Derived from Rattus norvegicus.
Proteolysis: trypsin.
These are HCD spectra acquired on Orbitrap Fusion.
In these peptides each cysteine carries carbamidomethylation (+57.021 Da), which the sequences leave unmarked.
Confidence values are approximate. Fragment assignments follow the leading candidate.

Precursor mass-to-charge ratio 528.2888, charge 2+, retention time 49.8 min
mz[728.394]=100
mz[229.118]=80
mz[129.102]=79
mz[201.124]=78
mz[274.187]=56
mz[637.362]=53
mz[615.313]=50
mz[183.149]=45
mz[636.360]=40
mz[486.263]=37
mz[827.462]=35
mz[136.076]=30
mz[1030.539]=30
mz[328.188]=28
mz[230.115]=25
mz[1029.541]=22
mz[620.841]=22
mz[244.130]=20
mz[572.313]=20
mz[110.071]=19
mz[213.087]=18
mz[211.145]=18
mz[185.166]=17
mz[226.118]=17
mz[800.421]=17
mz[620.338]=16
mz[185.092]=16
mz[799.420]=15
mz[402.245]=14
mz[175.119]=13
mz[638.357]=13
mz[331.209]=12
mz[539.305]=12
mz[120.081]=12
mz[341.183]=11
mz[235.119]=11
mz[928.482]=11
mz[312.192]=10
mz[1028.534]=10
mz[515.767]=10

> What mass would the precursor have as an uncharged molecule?
It is 1054.563 Da, since (m/z − 1.00728) × 2 gives that value.

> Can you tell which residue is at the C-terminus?
Arginine, written R.

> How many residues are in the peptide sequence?
The peptide has 9 residues.

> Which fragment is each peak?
[(175.12, "y1 +R"), (274.19, "y2 +V"), (486.26, "y4 +PD"), (615.31, "y5 +E"), (728.39, "y6 +I"), (827.46, "y7 +V"), (229.12, "b2 +DL"), (328.19, "b3 +V"), (201.12, "a2"), (185.09, "int PD-CO"), (213.09, "int PD")]

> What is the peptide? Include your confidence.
{"DLVIEPDVR": 0.99}

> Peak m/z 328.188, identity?
mz=328.188; ion=b3; description=the first 3 residues (DLV), charge 1+

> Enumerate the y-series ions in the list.
y1, y2, y4, y5, y6 and y7.